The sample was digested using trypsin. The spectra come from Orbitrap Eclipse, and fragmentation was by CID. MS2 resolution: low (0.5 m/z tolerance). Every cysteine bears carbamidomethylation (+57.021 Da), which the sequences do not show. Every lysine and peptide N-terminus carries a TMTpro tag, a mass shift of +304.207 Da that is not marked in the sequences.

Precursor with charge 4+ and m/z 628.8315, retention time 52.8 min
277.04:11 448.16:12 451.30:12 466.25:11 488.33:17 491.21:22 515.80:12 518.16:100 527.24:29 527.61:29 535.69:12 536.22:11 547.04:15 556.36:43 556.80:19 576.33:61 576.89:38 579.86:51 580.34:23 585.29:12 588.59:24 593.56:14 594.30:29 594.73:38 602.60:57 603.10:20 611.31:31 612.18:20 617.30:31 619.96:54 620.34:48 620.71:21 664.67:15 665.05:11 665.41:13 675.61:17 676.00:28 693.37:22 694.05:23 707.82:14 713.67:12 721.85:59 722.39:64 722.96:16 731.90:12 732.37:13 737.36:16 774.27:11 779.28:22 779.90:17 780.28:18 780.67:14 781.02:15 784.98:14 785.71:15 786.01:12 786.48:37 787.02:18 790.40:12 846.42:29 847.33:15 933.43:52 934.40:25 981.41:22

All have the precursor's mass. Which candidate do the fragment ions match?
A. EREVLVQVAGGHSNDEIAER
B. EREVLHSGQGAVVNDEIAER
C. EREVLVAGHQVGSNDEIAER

A: EREVLVQVAGGHSNDEIAER.

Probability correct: 0.99
Assignments: 466.25 (b5^2+), 488.33 (y4), 515.80 (b6^2+), 556.36 (b13^3+), 579.86 (b7^2+), 594.73 (b14^3+), 617.30 (y5), 665.05 (b9^2+), 693.37 (b10^2+), 722.39 (b11^2+), 732.37 (y6), 790.40 (b12^2+ or a4), 846.42 (y7), 847.33 (y7 isotope), 933.43 (y8), 934.40 (y8 isotope)